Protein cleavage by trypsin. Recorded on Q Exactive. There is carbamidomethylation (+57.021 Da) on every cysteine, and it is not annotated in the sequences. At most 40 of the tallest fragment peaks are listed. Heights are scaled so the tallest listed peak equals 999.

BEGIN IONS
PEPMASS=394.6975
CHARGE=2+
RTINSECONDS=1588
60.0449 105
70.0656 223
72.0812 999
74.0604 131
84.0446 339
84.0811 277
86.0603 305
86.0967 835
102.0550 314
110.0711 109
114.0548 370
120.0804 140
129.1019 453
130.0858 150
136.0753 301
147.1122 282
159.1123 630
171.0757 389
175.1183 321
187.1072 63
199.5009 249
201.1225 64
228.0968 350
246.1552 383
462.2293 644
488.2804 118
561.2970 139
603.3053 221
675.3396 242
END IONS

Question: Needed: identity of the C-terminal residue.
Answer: R (arginine).

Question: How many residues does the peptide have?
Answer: The peptide is 8 residues long.

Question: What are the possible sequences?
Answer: [Acetyl]-AGGVSEAR (0.99)

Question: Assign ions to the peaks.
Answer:
immonium S	60.0449
immonium V	72.0812
immonium E-H2O	84.0446
a1	86.0603
immonium E	102.0550
b1	114.0548
internal VS-CO	159.1123
b2	171.0757
y1	175.1183
internal VS	187.1072
b3	228.0968
y2	246.1552
y4	462.2293
y5	561.2970
y7	675.3396

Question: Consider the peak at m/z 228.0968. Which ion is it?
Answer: What appears at m/z 228.0968 is b3, namely the first 3 residues (AGG), charge 1+.

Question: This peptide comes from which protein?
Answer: VPS37B subunit of ESCRT-I (VPS37B, A0A3Q1NLW9), residues 2 to 9.

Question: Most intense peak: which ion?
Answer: At m/z 72.0812 the ion is immonium V, which denotes the immonium ion of valine.

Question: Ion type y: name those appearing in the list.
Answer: y1, y2, y4, y5 and y7.